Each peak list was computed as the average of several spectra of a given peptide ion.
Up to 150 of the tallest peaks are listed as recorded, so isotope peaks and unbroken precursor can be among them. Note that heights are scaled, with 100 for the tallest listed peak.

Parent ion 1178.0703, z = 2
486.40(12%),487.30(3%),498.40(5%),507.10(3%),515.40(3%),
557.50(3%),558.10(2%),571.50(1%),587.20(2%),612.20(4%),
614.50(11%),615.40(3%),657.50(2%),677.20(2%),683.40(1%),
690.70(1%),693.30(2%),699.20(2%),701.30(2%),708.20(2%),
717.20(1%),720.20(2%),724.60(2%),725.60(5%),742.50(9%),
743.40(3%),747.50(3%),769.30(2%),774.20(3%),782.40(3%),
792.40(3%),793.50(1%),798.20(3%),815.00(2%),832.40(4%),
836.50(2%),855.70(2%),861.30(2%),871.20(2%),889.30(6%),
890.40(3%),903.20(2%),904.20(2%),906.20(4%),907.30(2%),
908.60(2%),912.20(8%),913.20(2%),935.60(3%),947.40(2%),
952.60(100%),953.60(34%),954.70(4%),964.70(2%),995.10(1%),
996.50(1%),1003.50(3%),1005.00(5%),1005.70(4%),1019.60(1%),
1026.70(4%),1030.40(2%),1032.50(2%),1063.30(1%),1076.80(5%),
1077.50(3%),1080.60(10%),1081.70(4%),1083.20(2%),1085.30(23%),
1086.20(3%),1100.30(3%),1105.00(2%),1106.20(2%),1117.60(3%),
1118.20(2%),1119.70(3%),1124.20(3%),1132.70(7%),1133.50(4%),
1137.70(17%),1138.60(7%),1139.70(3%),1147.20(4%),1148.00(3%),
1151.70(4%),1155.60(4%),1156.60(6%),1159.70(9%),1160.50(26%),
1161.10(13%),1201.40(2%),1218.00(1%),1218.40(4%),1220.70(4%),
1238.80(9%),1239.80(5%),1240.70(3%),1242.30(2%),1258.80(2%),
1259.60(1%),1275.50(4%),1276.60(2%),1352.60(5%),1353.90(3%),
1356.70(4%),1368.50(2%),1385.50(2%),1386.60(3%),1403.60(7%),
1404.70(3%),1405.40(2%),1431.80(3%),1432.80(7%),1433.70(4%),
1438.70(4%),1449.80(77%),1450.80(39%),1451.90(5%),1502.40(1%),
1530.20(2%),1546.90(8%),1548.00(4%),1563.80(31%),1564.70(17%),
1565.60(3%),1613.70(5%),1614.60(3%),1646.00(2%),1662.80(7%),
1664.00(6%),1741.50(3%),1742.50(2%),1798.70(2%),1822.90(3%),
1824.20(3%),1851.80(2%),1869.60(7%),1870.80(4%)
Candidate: GEC(+57.02)WC(+57.02)VNPNTGKPIQGAPTIR
ID confidence: 99%
Competing matches: none
Molecular formula: C100H159N31O31S2
Share of listed intensity explained: 65%
Bond coverage: 15 of 20
Species: Rattus norvegicus
What each peak is: 486.40 y4; 487.30 y4+i; 557.50 y5; 614.50 y6; 615.40 y6+i; 742.50 y7; 743.40 y7+i; 774.20 b6-18; 792.40 b6; 793.50 b6+i; 855.70 y8; 889.30 b7-17; 890.40 b7-17+i; 906.20 b7; 907.30 b7+i; 952.60 y9; 953.60 y9+i; 1003.50 b8; 1080.60 y10; 1081.70 y10+i; 1085.30 y19^2; 1100.30 b9-17; 1117.60 b9; 1119.70 y11-18; 1137.70 y11; 1138.60 y11+i; 1201.40 b10-17; 1218.40 b10; 1220.70 y12-18; 1238.80 y12; 1239.80 y12+i; 1275.50 b11; 1276.60 b11+i; 1386.60 b12-17; 1403.60 b12; 1404.70 b12+i; 1431.80 y14-18; 1432.80 y14-17; 1433.70 y14-17+i; 1449.80 y14; 1450.80 y14+i; 1546.90 y15-17; 1548.00 y15-17+i; 1563.80 y15; 1564.70 y15+i; 1613.70 b14; 1614.60 b14+i; 1662.80 y16; 1664.00 y16+i; 1822.90 y17; 1851.80 b17-18

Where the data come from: Sample: Rattus norvegicus. Fragmentation type: CID. The fragment scans are low resolution (about ±0.5 m/z).